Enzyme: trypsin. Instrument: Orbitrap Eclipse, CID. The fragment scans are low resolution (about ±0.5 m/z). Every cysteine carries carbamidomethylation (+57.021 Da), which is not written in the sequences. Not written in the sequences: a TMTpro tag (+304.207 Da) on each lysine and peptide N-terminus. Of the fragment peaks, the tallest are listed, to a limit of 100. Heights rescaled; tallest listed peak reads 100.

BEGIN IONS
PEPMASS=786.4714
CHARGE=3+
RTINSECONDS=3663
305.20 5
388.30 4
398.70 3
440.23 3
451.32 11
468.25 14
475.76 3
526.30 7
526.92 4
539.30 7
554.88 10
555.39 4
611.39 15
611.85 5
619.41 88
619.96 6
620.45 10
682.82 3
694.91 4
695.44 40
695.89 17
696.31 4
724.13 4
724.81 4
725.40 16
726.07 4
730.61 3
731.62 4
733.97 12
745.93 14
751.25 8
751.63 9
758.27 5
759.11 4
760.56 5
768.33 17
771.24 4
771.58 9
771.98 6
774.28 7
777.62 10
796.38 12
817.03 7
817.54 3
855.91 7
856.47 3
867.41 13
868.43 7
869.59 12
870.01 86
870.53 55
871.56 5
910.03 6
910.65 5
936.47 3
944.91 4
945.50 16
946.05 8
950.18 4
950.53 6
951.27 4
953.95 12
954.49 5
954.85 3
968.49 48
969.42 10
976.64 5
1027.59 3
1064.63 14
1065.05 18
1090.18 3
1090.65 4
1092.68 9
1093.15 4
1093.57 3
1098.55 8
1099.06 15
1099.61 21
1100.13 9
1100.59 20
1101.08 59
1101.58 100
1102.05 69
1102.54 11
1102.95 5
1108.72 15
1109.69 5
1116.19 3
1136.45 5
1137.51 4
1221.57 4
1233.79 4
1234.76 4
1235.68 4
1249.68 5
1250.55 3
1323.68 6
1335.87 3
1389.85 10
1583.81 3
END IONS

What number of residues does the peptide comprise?
15 residues in total.

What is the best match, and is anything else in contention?
1. YAGEAATPALGKPAK: 99%

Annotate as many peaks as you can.
440.23 = a(1), 451.32 = y(1), 468.25 = b(1), 475.76 = b(7)-H2O^2+, 526.30 = y(4)^2+, 539.30 = b(2), 554.88 = y(5)^2+, 611.39 = y(6)^2+, 619.41 = y(3), 695.44 = y(8)^2+, 725.40 = b(4), 745.93 = y(9)^2+, 768.33 = a(5), 796.38 = b(5), 817.03 = y(11)^2+, 867.41 = b(6), 868.43 = b(6) iso1, 870.01 = b(12)^2+, 953.95 = b(14)^2+, 968.49 = b(7), 969.42 = b(7) iso1, 1108.72 = y(5), 1109.69 = y(5) iso1, 1249.68 = b(10), 1250.55 = b(10) iso1, 1389.85 = y(8)

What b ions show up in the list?
b1, b2, b4, b5, b6, b7, b10, b12 and b14.